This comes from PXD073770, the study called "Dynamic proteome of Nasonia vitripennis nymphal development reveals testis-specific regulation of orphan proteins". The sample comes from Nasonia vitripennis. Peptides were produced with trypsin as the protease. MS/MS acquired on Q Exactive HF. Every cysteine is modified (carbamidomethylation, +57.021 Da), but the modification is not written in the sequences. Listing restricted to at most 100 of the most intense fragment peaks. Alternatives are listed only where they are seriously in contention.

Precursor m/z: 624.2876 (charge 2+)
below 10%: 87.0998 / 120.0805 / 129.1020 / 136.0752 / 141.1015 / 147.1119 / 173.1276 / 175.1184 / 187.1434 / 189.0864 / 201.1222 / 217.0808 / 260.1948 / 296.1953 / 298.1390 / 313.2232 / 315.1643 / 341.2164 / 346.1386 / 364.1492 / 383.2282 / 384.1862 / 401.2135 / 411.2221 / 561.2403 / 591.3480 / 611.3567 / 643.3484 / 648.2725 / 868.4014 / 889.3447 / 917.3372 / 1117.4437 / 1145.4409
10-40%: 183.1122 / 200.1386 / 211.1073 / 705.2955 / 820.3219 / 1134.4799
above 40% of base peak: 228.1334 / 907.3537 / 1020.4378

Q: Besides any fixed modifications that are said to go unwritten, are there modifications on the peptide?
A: No, nothing to report.

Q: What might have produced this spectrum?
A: INISDGSCPER
Confidence in the match: 0.99
Not ruled out: none close

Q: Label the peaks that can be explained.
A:
  175.1184 y1
  401.2135 y3
  561.2403 y4
  648.2725 y5
  705.2955 y6
  820.3219 y7
  907.3537 y8
  1020.4378 y9
  1134.4799 y10
  228.1334 b2
  341.2164 b3
  384.1862 y3-17
  889.3447 y8-18
  1117.4437 y10-17
  211.1073 b2-17
  411.2221 b4-17
  200.1386 a2
  313.2232 a3
  173.1276 int(IS-28)
  183.1122 int(IS-18)
  201.1222 int(IS)
  315.1643 int(NIS)